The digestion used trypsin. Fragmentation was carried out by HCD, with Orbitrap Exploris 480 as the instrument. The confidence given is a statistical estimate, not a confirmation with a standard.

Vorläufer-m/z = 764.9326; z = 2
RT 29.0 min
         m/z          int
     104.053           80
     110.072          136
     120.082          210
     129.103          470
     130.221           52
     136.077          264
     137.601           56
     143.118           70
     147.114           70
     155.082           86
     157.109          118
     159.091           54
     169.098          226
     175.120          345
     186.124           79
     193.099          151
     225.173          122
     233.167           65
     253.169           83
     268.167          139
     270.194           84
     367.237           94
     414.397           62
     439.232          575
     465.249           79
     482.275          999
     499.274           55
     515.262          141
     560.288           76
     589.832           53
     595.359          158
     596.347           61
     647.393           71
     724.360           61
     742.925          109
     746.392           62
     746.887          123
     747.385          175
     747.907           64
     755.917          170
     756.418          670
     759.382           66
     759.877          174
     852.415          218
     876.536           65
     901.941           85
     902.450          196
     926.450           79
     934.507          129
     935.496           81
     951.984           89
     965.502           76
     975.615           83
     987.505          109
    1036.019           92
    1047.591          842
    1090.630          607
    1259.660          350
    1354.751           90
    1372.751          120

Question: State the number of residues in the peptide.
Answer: A total of 13 residues.

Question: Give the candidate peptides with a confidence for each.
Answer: RLPDLPIAVDTYR
Probability: 99%

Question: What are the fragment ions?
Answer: 175.120 is y1 | 439.232 is y3 | 724.360 is y6 | 934.507 is y8 | 1047.591 is y9 | 1259.660 is y11 | 1372.751 is y12 | 270.194 is b2 | 482.275 is b4 | 595.359 is b5 | 876.536 is b8 | 975.615 is b9 | 1090.630 is b10 | 596.347 is b11++ | 1354.751 is b12 | 157.109 is y1-H2O | 253.169 is b2-NH3 | 465.249 is b4-NH3 | 755.917 is precursor-H2O++ | 756.418 is precursor-NH3++ | 136.077 is immonium Y

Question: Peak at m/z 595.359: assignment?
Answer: m/z 595.359 represents b5, namely the first 5 residues (RLPDL), charge 1+.

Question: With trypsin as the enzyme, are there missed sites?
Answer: The sequence shows 1: after R1.